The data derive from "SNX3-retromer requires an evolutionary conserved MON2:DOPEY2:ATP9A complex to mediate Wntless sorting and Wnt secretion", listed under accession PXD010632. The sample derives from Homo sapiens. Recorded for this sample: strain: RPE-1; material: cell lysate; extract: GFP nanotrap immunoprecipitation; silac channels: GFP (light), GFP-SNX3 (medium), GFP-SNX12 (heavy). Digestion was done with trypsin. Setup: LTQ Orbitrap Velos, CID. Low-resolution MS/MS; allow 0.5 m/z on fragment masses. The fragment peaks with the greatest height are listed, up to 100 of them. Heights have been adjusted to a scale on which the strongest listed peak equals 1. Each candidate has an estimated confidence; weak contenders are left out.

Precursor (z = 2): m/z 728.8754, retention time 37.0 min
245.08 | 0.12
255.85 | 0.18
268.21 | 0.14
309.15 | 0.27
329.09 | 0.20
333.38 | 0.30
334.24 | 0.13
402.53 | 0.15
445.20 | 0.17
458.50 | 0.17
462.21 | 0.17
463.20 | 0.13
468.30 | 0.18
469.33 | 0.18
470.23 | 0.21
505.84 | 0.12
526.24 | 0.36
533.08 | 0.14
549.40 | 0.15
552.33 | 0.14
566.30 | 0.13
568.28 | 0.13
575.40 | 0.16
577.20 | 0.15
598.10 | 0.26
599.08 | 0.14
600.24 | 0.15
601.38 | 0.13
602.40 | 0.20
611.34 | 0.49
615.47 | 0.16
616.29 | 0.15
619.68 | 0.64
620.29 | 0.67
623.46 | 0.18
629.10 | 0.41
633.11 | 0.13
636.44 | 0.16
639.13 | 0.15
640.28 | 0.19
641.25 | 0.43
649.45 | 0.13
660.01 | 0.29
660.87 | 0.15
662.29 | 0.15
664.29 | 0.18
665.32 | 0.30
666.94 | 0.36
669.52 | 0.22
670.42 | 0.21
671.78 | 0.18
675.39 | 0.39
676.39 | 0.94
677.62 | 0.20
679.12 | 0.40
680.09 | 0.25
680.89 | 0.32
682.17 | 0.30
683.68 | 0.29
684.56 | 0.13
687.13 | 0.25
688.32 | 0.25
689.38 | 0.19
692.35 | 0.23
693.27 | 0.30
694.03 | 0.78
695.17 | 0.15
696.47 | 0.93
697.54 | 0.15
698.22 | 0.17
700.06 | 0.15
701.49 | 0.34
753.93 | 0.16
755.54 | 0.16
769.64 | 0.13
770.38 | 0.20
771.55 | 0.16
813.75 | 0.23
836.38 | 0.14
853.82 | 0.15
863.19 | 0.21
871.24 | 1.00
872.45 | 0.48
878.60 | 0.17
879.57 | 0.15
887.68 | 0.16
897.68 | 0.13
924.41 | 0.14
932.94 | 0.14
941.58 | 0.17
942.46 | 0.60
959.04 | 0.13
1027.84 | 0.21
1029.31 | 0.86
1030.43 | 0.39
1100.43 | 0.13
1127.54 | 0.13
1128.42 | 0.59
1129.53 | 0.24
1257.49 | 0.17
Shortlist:
- TVQVSATEDGNVTK(+8) (confidence 0.99)
Calculated mass: 1455.7297 Da | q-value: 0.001 | Protein's organism: Homo sapiens | Observed mass: 1455.736 Da
Peak identities: 329.09: b3; 469.33: y4; 526.24: y5; 568.28: b6-H2O; 629.10: y12++; 641.25: y6; 687.13: b7; 770.38: y7; 871.24: y8; 942.46: y9; 1029.31: y10; 1030.43: y10 isotope; 1128.42: y11; 1129.53: y11 isotope